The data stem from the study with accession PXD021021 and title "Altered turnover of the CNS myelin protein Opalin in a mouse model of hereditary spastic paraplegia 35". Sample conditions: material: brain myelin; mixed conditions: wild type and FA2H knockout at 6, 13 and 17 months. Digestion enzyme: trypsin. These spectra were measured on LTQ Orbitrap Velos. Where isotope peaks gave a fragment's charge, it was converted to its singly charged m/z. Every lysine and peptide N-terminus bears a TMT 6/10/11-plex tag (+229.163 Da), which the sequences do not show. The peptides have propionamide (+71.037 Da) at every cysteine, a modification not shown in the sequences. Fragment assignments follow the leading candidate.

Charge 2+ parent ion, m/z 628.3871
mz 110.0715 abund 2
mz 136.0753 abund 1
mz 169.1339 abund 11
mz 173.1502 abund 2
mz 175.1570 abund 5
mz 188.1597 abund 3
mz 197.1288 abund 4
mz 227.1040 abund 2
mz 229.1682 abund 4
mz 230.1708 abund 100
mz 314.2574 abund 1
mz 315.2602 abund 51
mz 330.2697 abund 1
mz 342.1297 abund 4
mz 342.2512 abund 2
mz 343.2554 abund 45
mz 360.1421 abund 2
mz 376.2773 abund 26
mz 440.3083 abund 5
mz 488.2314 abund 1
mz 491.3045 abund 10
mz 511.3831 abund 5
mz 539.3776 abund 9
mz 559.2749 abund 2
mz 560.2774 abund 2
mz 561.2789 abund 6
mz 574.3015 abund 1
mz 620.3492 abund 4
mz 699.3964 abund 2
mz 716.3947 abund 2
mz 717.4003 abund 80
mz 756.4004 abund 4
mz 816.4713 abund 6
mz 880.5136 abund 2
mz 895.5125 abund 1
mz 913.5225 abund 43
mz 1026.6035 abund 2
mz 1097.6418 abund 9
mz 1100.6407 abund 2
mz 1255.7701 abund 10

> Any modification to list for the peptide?
Nope.

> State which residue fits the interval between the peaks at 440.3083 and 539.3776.
For a gap of 99.0693, the match is valine (V), with residue mass 99.0684.

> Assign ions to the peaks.
376.2773: y1; 491.3045: y2; 620.3492: y3; 717.4003: y4; 816.4713: y5; 913.5225: y6; 343.2554: b1; 440.3083: b2; 539.3776: b3; 699.3964: y4-18; 895.5125: y6-18; 315.2602: a1; 511.3831: a3; 1255.7701: p; 169.1339: int PV-28; 197.1288: int PV; 227.1040: int PE; 342.1297: int PED; 230.1708: tag ion

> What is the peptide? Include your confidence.
IPVPEDK (99%)

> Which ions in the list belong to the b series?
b1, b2 and b3.